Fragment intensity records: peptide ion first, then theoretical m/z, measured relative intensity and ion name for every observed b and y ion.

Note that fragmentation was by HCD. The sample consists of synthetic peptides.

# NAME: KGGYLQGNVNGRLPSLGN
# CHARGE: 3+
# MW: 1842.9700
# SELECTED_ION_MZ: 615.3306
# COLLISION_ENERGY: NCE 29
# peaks
133.0608: 100 [y1]
136.0744: 15 [Y immonium]
186.1237: 3 [b2]
190.0822: 56 [y2]
303.1663: 8 [y3]
324.1792: 3 [b6++]
390.1983: 2 [y4]
406.2085: 7 [b4]
409.7114: 1 [b8++]
459.2456: 3 [b9++]
487.2511: 14 [y5]
519.2925: 17 [b5]
544.7778: 2 [b11++]
600.3351: 3 [y6]
622.8284: 9 [b12++]
647.3511: 10 [b6]
679.3704: 5 [b13++]
704.3726: 7 [b7]
727.8968: 2 [b14++]
771.4128: 8 [b15++]
813.4577: 12 [y8]
818.4155: 17 [b8]
827.9548: 3 [b16++]
856.4656: 3 [b17++]
917.4839: 4 [b9]
927.5007: 18 [y9]
//

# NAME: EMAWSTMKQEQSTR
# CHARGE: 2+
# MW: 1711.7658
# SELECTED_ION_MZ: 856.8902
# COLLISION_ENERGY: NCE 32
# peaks
175.1190: 11 [y1]
261.0904: 33 [b2]
276.1666: 4 [y2]
332.1275: 46 [b3]
363.1987: 13 [y3]
438.7303: 4 [y7++]
491.2572: 22 [y4]
504.2506: 4 [y8++]
518.2068: 9 [b4]
554.7744: 7 [y9++]
598.2904: 30 [y10++]
605.2388: 4 [b5]
620.2998: 20 [y5]
691.3301: 44 [y11++]
706.2865: 2 [b6]
726.8486: 42 [y12++]
748.3584: 49 [y6]
792.3689: 18 [y13++]
876.4534: 47 [y7]
1007.4938: 41 [y8]
1093.4805: 4 [b9]
1108.5415: 46 [y9]
1195.5736: 100 [y10]
1381.6528: 26 [y11]
1452.6899: 14 [y12]
//

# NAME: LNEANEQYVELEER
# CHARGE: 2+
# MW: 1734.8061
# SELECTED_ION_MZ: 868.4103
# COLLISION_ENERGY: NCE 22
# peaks
175.1190: 36 [y1]
228.1343: 51 [b2]
304.1616: 36 [y2]
357.1768: 44 [b3]
428.2140: 28 [b4]
433.2041: 63 [y3]
542.2569: 15 [b5]
546.2882: 51 [y4]
671.2995: 13 [b6]
675.3308: 92 [y5]
754.8468: 34 [y12++]
774.3992: 74 [y6]
799.3581: 14 [b7]
811.8683: 16 [y13++]
937.4625: 100 [y7]
962.4214: 9 [b8]
1061.4899: 11 [b9]
1065.5211: 63 [y8]
1194.5637: 51 [y9]
1308.6067: 65 [y10]
1379.6438: 30 [y11]
//

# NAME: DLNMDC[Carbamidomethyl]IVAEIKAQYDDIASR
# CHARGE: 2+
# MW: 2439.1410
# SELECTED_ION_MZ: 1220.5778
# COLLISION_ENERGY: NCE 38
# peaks
175.1190: 29 [y1]
229.1183: 46 [b2]
262.1510: 17 [y2]
333.1881: 23 [y3]
343.1612: 74 [b3]
446.2722: 100 [y4]
474.2017: 28 [b4]
561.2991: 89 [y5]
589.2286: 24 [b5]
676.3260: 15 [y6]
749.2593: 24 [b6]
839.3893: 19 [y7]
967.4479: 29 [y8]
1038.4851: 83 [y9]
1166.5801: 63 [y10]
1279.6641: 47 [y11]
1408.7067: 30 [y12]
1479.7438: 66 [y13]
1578.8123: 46 [y14]
//

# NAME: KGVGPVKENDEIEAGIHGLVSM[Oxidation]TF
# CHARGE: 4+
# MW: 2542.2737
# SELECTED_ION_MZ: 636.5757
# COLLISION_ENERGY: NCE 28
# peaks
166.0863: 100 [y1]
186.1237: 2 [b2]
267.1339: 53 [y2]
285.1921: 4 [b3]
342.2136: 4 [b4]
512.7747: 9 [b10++]
538.3348: 6 [b6]
574.7921: 2 [y11++]
577.2960: 14 [b11++]
591.9758: 9 [b17+++]
610.9830: 33 [b18+++]
633.8381: 13 [b12++]
648.6777: 38 [b19+++]
666.4297: 2 [b7]
681.7005: 41 [b20+++]
698.3594: 12 [b13++]
710.7112: 29 [b21+++]
733.8779: 7 [b14++]
759.7230: 12 [b22+++]
760.3767: 7 [y14++]
762.3887: 12 [b15++]
793.4055: 10 [b23+++]
818.9307: 10 [b16++]
887.4601: 3 [b17++]
915.9709: 4 [b18++]
972.5129: 9 [b19++]
1022.0471: 12 [b20++]
1065.5631: 5 [b21++]
1139.0808: 3 [b22++]
//

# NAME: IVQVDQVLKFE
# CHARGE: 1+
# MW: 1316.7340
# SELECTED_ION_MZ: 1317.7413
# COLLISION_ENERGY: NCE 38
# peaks
148.0604: 2 [y1]
213.1598: 39 [b2]
295.1288: 8 [y2]
341.2183: 100 [b3]
423.2238: 11 [y3]
440.2867: 14 [b4]
536.3079: 2 [y4]
555.3137: 21 [b5]
683.3723: 10 [b6]
782.4407: 4 [b7]
//

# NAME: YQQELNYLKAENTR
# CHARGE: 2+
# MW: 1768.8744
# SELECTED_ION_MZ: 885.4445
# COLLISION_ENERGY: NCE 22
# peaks
292.1292: 40 [b2]
390.2096: 31 [y3]
420.1878: 15 [b3]
519.2521: 24 [y4]
549.2303: 29 [b4]
590.2892: 81 [y5]
662.3144: 24 [b5]
675.8542: 7 [y11++]
718.3842: 47 [y6]
739.8835: 100 [y12++]
776.3574: 11 [b6]
803.9128: 13 [y13++]
831.4683: 44 [y7]
939.4207: 16 [b7]
994.5316: 37 [y8]
1052.5048: 19 [b8]
1108.5746: 60 [y9]
1180.5997: 15 [b9]
1221.6586: 41 [y10]
1251.6368: 16 [b10]
1350.7012: 23 [y11]
1380.6794: 11 [b11]
1478.7598: 36 [y12]
//